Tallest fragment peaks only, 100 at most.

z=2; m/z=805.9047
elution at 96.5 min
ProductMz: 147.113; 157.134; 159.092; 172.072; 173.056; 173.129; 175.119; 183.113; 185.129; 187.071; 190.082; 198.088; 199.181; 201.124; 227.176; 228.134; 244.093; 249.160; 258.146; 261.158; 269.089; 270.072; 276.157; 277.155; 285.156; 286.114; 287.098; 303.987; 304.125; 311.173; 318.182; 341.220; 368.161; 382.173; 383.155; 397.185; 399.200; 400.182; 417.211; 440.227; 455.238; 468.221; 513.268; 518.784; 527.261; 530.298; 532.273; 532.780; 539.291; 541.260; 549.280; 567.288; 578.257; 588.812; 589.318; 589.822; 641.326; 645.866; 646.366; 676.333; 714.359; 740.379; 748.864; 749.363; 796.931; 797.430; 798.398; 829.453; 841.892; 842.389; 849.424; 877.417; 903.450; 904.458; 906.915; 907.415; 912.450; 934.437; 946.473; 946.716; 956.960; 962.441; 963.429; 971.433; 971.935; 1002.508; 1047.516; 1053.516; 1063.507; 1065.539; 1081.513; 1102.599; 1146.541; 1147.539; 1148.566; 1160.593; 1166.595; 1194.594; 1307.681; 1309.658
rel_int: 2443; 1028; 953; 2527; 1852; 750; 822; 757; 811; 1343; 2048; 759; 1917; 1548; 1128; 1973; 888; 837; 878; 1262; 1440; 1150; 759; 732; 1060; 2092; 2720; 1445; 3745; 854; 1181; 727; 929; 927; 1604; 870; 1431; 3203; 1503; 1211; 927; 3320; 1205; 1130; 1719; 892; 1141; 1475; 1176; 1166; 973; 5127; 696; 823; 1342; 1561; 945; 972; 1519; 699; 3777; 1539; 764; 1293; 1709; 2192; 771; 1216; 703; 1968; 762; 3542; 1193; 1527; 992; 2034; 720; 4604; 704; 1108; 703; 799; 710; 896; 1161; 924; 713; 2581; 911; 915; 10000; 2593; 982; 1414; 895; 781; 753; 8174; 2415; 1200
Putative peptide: GTTHAVFYGFLLNGN
P(correct): 99%
Molecular formula: C75H107N19O21
Theoretical neutral mass: 1609.7889 Da
Matched intensity: 49%
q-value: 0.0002
Residues the ladder does not order: G1-H4, G14-N15
Peak labels:
  190.082 y2
  304.125 y3
  417.211 y4
  530.298 y5
  397.185 b4
  468.221 b5
  567.288 b6
  714.359 b7
  877.417 b8
  934.437 b9
  1081.513 b10
  541.260 b10^2
  1194.594 b11
  1307.681 b12
  172.072 y2-H2O
  173.056 y2-NH3
  286.114 y3-H2O
  287.098 y3-NH3
  399.200 y4-H2O
  400.182 y4-NH3
  513.268 y5-NH3
  549.280 b6-H2O
  1063.507 b10-H2O
  440.227 a5
  539.291 a6
  849.424 a8
  1053.516 a10
  1166.595 a11
  285.156 int. LNG
  341.220 int. LLN
  368.161 int. FYG
Apparently also in the isolation window: AFVHWYVGEGMEEGEFSEAREDMAALEK/4 at m/z 805.11, with y1 147.113, y2 276.157, b3 318.182, b4 455.238, b7 903.450, b10 1146.541

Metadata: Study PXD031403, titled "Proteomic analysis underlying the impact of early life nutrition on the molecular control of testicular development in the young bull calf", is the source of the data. In terms of species, the sample is from Bos taurus. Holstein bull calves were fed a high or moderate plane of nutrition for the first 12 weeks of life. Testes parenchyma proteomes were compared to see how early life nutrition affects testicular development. Experimental condition: material: testes parenchyma. Digestion of the proteins employed trypsin. Instrument: Q Exactive; fragmentation: HCD.